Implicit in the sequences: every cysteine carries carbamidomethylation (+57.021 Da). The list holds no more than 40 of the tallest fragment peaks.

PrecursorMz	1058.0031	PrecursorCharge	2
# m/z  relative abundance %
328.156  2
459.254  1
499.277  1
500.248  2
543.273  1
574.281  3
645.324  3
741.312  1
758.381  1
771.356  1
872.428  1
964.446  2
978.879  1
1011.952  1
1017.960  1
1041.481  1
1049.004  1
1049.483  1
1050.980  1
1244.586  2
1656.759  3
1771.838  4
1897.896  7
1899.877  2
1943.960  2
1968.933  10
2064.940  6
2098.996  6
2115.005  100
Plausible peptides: {"KLEGDASDFHEQIADLQAQ": "90%"}
Theoretical neutral mass: 2113.9916 Da
Explained intensity: 78%
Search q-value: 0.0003
From protein: Myosin-11 (MYH11, P35749)
Protein positions: 1059-1077
Precursor neutral mass: 2113.992 Da
Specificity: one end was not made by the enzyme
What each peak is:
- 2115.005: parent
- 1968.933: b18
- 1897.896: b17
- 1656.759: b15
- 574.281: y5
- 645.324: y6
- 1049.004: parent-H2O++
- 1049.483: parent-NH3++
- 543.273: b5
- 459.254: y4
- 771.356: b14++

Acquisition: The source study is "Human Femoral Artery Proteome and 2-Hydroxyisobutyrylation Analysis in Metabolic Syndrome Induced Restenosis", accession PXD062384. Organism of origin: Homo sapiens. Proteolytic enzyme: trypsin. Recorded on timsTOF Pro. Multiply charged fragments may be listed at their singly charged m/z, since the data were charge-deconvoluted.